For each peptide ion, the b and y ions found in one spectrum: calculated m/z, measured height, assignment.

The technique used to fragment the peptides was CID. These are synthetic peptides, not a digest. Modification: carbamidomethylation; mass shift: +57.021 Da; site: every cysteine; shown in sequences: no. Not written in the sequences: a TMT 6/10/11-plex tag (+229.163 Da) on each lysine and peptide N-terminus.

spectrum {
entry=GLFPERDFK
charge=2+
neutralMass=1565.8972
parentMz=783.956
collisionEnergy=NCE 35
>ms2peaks
287.192	5 "b1+"
376.276	9 "y1+"
397.740	1 "y4++"
400.276	19 "b2+"
465.274	2 "b6++"
510.787	3 "y6++"
522.787	13 "b7++"
523.344	100 "y2+"
547.344	25 "b3+"
584.322	4 "y7++"
596.322	3 "b8++"
638.371	15 "y3+"
640.864	2 "y8++"
773.440	14 "b5+"
794.472	17 "y4+"
923.515	1 "y5+"
929.541	8 "b6+"
1020.568	23 "y6+"
1044.568	82 "b7+"
1167.636	12 "y7+"
1191.636	5 "b8+"
1280.720	3 "y8+"
}

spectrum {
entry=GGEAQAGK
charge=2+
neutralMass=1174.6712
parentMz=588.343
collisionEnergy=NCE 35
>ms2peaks
287.192	10 "b1+"
316.700	3 "y4++"
344.213	12 "b2+"
352.219	2 "y5++"
376.276	33 "y1+"
416.740	3 "y6++"
433.297	62 "y2+"
445.251	23 "y7++"
473.256	100 "b3+"
504.334	51 "y3+"
544.293	49 "b4+"
632.393	30 "y4+"
672.351	47 "b5+"
703.430	84 "y5+"
743.389	54 "b6+"
800.410	19 "b7+"
832.473	12 "y6+"
889.494	16 "y7+"
}

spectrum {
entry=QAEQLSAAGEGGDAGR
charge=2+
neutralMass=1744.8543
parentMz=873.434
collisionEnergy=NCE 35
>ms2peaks
303.178	61 "y3+"
358.229	26 "b1+"
359.659	3 "y8++"
418.204	2 "y4+"
429.266	15 "b2+"
430.696	3 "y10++"
475.226	2 "y5+"
530.755	8 "y12++"
532.247	45 "y6+"
558.308	43 "b3+"
661.290	3 "y7+"
686.367	43 "b4+"
718.311	24 "y8+"
789.349	27 "y9+"
799.451	45 "b5+"
860.386	15 "y10+"
886.483	21 "b6+"
947.418	45 "y11+"
957.520	27 "b7+"
1028.557	35 "b8+"
1060.502	25 "y12+"
1085.579	10 "b9+"
1188.560	30 "y13+"
1214.621	40 "b10+"
1271.643	6 "b11+"
1317.603	21 "y14+"
1328.664	3 "b12+"
1388.640	40 "y15+"
1443.691	100 "b13+"
1514.728	5 "b14+"
1571.750	8 "b15+"
}

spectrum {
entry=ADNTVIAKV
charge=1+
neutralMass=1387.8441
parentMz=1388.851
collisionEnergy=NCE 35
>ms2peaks
416.234	7 "b2+"
475.344	7 "y2+"
530.277	2 "b3+"
546.381	14 "y3+"
631.325	9 "b4+"
659.465	14 "y4+"
730.393	25 "b5+"
758.534	6 "y5+"
843.477	33 "b6+"
859.581	5 "y6+"
914.514	37 "b7+"
973.624	47 "y7+"
1088.651	8 "y8+"
1271.772	100 "b8+"
}

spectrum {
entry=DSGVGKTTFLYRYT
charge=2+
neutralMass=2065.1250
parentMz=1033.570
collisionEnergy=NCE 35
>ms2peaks
345.197	4 "b1+"
432.229	1 "b2+"
439.230	1 "y3+"
489.251	2 "b3+"
588.319	2 "b4+"
602.293	3 "y4+"
645.341	1 "b5+"
676.385	5 "b9++"
711.403	1 "y9++"
715.377	3 "y5+"
732.927	4 "b10++"
739.914	3 "y10++"
789.448	2 "y11++"
814.458	7 "b11++"
817.959	3 "y12++"
861.475	100 "y13++"
862.446	11 "y6+"
892.509	25 "b12++"
963.493	4 "y7+"
974.041	11 "b13++"
1002.598	50 "b6+"
1064.541	5 "y8+"
1103.646	2 "b7+"
1204.694	1 "b8+"
1351.762	2 "b9+"
1421.799	1 "y9+"
1464.846	2 "b10+"
1478.820	6 "y10+"
1627.910	1 "b11+"
1634.910	2 "y12+"
1721.942	6 "y13+"
}